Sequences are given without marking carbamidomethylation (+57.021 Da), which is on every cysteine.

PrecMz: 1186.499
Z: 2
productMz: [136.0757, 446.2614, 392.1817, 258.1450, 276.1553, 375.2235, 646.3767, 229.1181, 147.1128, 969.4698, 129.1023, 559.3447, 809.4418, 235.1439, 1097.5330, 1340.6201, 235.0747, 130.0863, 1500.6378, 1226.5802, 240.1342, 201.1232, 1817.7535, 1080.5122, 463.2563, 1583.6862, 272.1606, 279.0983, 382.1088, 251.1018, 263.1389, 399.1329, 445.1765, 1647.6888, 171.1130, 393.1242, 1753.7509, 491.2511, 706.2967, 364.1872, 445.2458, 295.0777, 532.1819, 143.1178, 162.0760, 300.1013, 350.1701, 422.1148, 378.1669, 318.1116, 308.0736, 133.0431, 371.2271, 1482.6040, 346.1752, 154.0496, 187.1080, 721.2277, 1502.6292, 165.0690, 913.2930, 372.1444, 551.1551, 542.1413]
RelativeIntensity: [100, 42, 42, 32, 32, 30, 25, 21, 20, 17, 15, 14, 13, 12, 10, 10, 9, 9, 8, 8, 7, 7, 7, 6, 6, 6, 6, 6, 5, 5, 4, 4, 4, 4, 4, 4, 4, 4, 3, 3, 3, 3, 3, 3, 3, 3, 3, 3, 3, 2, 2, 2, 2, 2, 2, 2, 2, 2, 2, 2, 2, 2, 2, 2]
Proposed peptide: LDYVSM(ox)M(ox)CNEQCYSLAVEK (99%)
Modified residues: oxidation on M6 and oxidation on M7 | Elemental formula: C98H154N24O36S4 | Calculated monoisotopic mass: 2370.9840 Da | Intensity explained: 91% | Bond coverage: 16 of 18
Interpreted peaks:
* 129.1023 = y1-H2O
* 130.0863 = y1-NH3
* 133.0431 = immonium C(cam)
* 136.0757 = immonium Y
* 143.1178 = internal AV-CO
* 147.1128 = y1
* 171.1130 = internal AV
* 187.1080 = internal VS
* 201.1232 = a2
* 229.1181 = b2
* 235.0747 = internal SM(ox)
* 235.1439 = internal YV-CO
* 251.1018 = internal YS
* 258.1450 = y2-H2O
* 263.1389 = internal YV
* 272.1606 = internal SLA
* 276.1553 = y2
* 279.0983 = internal DY
* 295.0777 = internal M(ox)M(ox)
* 308.0736 = internal M(ox)C
* 350.1701 = internal YVS
* 364.1872 = a3
* 371.2271 = internal SLAV
* 375.2235 = y3
* 378.1669 = internal DYV
* 382.1088 = internal SM(ox)M(ox)
* 392.1817 = b3
* 422.1148 = internal M(ox)CN
* 446.2614 = y4
* 463.2563 = a4
* 491.2511 = b4
* 532.1819 = internal CNEQ
* 542.1413 = internal SM(ox)M(ox)C
* 551.1551 = internal M(ox)CNE
* 559.3447 = y5
* 646.3767 = y6
* 809.4418 = y7
* 969.4698 = y8
* 1080.5122 = y9-NH3
* 1097.5330 = y9
* 1226.5802 = y10
* 1340.6201 = y11
* 1500.6378 = y12
* 1583.6862 = y13-CH4SO
* 1647.6888 = y13
* 1817.7535 = y15-CH4SO

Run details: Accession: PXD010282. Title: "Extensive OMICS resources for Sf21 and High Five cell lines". The study covers Spodoptera frugiperda and Trichoplusia ni. The sample: strain: Sf21; material: cells; extract: tryptic peptides, high pH reversed-phase prefractionated; method: MaxQuant Andromeda peak list, HCD FTMS. Digestion of the proteins employed trypsin. Fragment peaks have been charge-reduced to 1+ wherever their charge could be determined.